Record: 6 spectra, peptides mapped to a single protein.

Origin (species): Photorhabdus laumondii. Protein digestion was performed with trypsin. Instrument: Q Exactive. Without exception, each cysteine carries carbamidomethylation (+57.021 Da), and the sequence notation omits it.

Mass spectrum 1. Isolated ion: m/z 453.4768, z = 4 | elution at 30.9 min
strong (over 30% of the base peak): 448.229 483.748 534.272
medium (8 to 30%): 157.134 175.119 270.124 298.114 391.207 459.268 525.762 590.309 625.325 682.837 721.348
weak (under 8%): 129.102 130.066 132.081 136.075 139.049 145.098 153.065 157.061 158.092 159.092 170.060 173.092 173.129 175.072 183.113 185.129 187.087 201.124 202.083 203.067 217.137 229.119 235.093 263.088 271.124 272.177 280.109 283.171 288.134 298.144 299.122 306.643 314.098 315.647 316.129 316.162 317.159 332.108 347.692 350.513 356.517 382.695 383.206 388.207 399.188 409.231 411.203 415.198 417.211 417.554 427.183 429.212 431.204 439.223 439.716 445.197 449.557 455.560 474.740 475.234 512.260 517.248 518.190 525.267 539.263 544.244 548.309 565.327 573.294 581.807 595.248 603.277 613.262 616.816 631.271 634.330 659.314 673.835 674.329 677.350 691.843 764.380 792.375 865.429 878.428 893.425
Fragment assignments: 175.119 is y1, 409.231 is y3, 565.327 is y4, 283.171 is y4^2, 347.692 is y5^2, 391.207 is y6^2, 448.229 is y7^2, 483.748 is y8^2, 534.272 is y9^2, 356.517 is y9^3, 634.330 is y11^2, 691.843 is y12^2, 316.129 is b2, 429.212 is b3, 544.244 is b4, 631.271 is b5, 158.092 is y1-NH3, 548.309 is y4-NH3, 677.350 is y5-NH3, 764.380 is y6-NH3, 382.695 is y6-NH3^2, 878.428 is y7-NH3, 439.223 is y7-H2O^2, 439.716 is y7-NH3^2, 474.740 is y8-H2O^2, 475.234 is y8-NH3^2, 525.267 is y9-H2O^2, 525.762 is y9-NH3^2, 581.807 is y10-H2O^2, 625.325 is y11-H2O^2, 682.837 is y12-H2O^2, 411.203 is b3-H2O, 613.262 is b5-H2O, 288.134 is a2, 603.277 is a5, 145.098 is int(TA-CO), 173.092 is int(TA), 173.129 is int(SL-CO), 175.072 is int(DS-CO), 183.113 is int(SL-H2O), 201.124 is int(SL), 202.083 is int(NS), 203.067 is int(DS), 229.119 is int(ID), 383.206 is int(ERP), 415.198 is int(WID), 159.092 is immonium W
Suggested sequence: EWIDSLTANSERPHR (99%)

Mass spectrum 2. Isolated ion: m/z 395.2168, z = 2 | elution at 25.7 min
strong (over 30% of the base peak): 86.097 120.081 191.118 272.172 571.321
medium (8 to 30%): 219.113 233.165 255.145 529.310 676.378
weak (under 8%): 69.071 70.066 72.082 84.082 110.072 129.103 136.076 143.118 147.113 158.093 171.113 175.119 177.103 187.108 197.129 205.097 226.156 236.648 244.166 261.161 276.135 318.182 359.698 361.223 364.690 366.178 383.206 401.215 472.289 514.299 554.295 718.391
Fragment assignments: 175.119 is y1, 272.172 is y2, 401.215 is y3, 514.299 is y4, 571.321 is y5, 718.391 is y6, 359.698 is y6^2, 219.113 is b2, 276.135 is b3, 158.093 is y1-NH3, 255.145 is y2-NH3, 383.206 is y3-H2O, 554.295 is y5-NH3, 191.118 is a2, 143.118 is int(GI-CO), 171.113 is int(GI), 177.103 is int(FG-CO), 205.097 is int(FG), 70.066 is immonium P, 86.097 is immonium L/I, 120.081 is immonium F
Suggested sequence: AFGIEPR (99%)
Probably co-isolated: IFGPVTR [z=2] - 261.161 is b2, 318.182 is b3, 472.289 is y4, 529.310 is y5, 676.378 is y6

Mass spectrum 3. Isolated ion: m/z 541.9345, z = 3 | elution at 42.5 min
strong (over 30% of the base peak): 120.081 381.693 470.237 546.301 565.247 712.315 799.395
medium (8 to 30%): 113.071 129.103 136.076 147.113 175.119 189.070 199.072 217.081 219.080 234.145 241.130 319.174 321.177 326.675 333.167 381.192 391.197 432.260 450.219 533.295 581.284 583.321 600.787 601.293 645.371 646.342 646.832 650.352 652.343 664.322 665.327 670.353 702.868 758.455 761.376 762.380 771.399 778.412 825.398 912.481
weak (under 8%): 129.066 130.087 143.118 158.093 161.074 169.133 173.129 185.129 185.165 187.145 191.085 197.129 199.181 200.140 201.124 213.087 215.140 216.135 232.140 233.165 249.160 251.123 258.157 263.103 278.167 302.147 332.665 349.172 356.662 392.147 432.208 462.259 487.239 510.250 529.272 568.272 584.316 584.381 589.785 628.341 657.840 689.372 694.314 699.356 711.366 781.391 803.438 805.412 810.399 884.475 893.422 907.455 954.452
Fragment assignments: 147.113 is y1, 234.145 is y2, 321.177 is y3, 450.219 is y4, 565.247 is y5, 712.315 is y6, 356.662 is y6^2, 825.398 is y7, 258.157 is b2, 470.237 is b4, 583.321 is b5, 670.353 is b6, 799.395 is b7, 912.481 is b8, 129.103 is y1-H2O, 130.087 is y1-NH3, 216.135 is y2-H2O, 432.208 is y4-H2O, 241.130 is b2-NH3, 652.343 is b6-H2O, 326.675 is b6-H2O^2, 781.391 is b7-H2O, 391.197 is b7-H2O^2, 771.399 is a7, 884.475 is a8, 173.129 is int(LS-CO), 199.072 is int(SE-H2O), 201.124 is int(LS), 213.087 is int(PD), 217.081 is int(SE), 263.103 is int(FD), 392.147 is int(FDE), 120.081 is immonium F, 584.316 is b5+i
Suggested sequence: TRPDLSEIFDESSK (99%)
Probably co-isolated: MIHQAPDKEQLLIVNLSGR [z=4] - 175.119 is y1, 232.140 is y2, 319.174 is y3, 432.260 is y4, 510.250 is b4, 546.301 is y5, 581.284 is b5, 645.371 is y6, 758.455 is y7

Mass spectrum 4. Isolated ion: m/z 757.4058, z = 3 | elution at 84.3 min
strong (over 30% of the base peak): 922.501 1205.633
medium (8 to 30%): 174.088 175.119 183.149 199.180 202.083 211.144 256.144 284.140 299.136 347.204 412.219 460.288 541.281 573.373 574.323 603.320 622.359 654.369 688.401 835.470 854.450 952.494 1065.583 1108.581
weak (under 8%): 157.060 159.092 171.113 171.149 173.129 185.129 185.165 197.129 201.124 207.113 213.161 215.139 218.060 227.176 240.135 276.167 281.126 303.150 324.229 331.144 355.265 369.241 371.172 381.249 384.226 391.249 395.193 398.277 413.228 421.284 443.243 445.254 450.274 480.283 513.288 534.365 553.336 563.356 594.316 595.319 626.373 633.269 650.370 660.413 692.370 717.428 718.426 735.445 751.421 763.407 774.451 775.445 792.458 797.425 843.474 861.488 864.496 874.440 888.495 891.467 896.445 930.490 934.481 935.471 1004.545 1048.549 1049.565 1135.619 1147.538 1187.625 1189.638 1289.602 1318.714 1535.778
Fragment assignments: 175.119 is y1, 276.167 is y2, 347.204 is y3, 460.288 is y4, 573.373 is y5, 688.401 is y6, 835.470 is y7, 922.501 is y8, 1108.581 is y9, 1205.633 is y10, 603.320 is y10^2, 1318.714 is y11, 1535.778 is y13, 202.083 is b2, 299.136 is b3, 412.219 is b4, 622.359 is b6, 735.445 is b7, 792.458 is b8, 952.494 is b9, 1065.583 is b10, 1187.625 is y10-H2O, 594.316 is y10-H2O^2, 281.126 is b3-H2O, 395.193 is b4-NH3, 717.428 is b7-H2O, 774.451 is b8-H2O, 934.481 is b9-H2O, 935.471 is b9-NH3, 1048.549 is b10-NH3, 174.088 is a2, 384.226 is a4, 1135.619 is prec^2, 171.113 is int(LG), 183.149 is int(PL-CO), 185.129 is int(IA), 199.180 is int(IL-CO), 211.144 is int(PL), 218.060 is int(GC), 227.176 is int(IL), 256.144 is int(PW-CO), 284.140 is int(PW), 324.229 is int(LPI), 331.144 is int(LGC), 371.172 is int(CIP), 381.249 is int(PILG), 421.284 is int(PLPI), 534.365 is int(PLPIL), 541.281 is int(PILGC), 633.269 is int(PWSFD), 654.369 is int(PILGCI), 159.092 is immonium W, 413.228 is b4+i, 775.445 is b8-H2O+i, 1049.565 is b10-NH3+i
Suggested sequence: NSPLPILGCIPWSFDLIATR (99%)

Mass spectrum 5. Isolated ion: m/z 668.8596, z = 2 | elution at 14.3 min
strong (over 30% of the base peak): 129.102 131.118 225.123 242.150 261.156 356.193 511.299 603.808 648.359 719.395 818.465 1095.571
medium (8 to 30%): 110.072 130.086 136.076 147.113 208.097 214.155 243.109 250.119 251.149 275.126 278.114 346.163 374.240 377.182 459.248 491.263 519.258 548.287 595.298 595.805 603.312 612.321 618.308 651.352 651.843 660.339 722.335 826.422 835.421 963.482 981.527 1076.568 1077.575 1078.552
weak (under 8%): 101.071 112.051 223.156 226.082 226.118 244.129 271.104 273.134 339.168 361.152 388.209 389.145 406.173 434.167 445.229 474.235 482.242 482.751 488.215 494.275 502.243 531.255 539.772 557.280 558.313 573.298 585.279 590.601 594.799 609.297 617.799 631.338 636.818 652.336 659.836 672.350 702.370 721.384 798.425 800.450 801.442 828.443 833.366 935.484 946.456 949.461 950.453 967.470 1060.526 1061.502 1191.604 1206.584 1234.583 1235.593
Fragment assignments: 147.113 is y1, 261.156 is y2, 374.240 is y3, 511.299 is y4, 648.359 is y5, 719.395 is y6, 818.465 is y7, 981.527 is y8, 491.263 is y8^2, 1095.571 is y9, 548.287 is y9^2, 612.321 is y10^2, 242.150 is b2, 356.193 is b3, 519.258 is b4, 826.422 is b7, 963.482 is b8, 482.242 is b8^2, 1076.568 is b9, 595.805 is b10^2, 129.102 is y1-H2O, 130.086 is y1-NH3, 244.129 is y2-NH3, 494.275 is y4-NH3, 702.370 is y6-NH3, 801.442 is y7-NH3, 482.751 is y8-NH3^2, 1078.552 is y9-NH3, 539.772 is y9-NH3^2, 603.808 is y10-NH3^2, 225.123 is b2-NH3, 339.168 is b3-NH3, 946.456 is b8-NH3, 214.155 is a2, 798.425 is a7, 935.484 is a8, 223.156 is int(HI-CO), 243.109 is int(QN), 250.119 is int(NY-CO), 251.149 is int(HI), 275.126 is int(HH), 278.114 is int(NY), 346.163 is int(AHH), 377.182 is int(NYV), 388.209 is int(HHI), 406.173 is int(QNY), 445.229 is int(VAHH), 459.248 is int(AHHI), 101.071 is immonium Q, 110.072 is immonium H, 136.076 is immonium Y, 1077.575 is b9+i
Suggested sequence: LQNYVAHHINK (99%)

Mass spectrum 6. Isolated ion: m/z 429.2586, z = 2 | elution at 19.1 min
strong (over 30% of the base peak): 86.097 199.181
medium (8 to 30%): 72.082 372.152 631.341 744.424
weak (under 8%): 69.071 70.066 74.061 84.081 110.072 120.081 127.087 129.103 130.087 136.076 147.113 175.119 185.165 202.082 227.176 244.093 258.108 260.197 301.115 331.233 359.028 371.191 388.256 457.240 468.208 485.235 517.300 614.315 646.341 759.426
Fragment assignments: 147.113 is y1, 260.197 is y2, 331.233 is y3, 388.256 is y4, 517.300 is y5, 631.341 is y6, 744.424 is y7, 227.176 is b2, 129.103 is y1-H2O, 130.087 is y1-NH3, 614.315 is y6-NH3, 199.181 is a2, 244.093 is int(NE), 258.108 is int(EGA), 301.115 is int(NEG), 371.191 is int(EGAI), 372.152 is int(NEGA), 84.081 is immonium K-NH3, 86.097 is immonium L/I
Suggested sequence: IINEGAIK (99%)

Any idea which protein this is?
Phosphate acetyltransferase (GPY51_20055, A0A6L9JSC2).

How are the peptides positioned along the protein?
TRPDLSEIFDESSK (183-196), NSPLPILGCIPWSFDLIATR (210-229), IINEGAIK (241-248), LQNYVAHHINK (359-369), EWIDSLTANSERPHR (370-384), AFGIEPR (577-583).

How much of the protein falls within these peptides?
Coverage by residue: 75 of 713 (11%).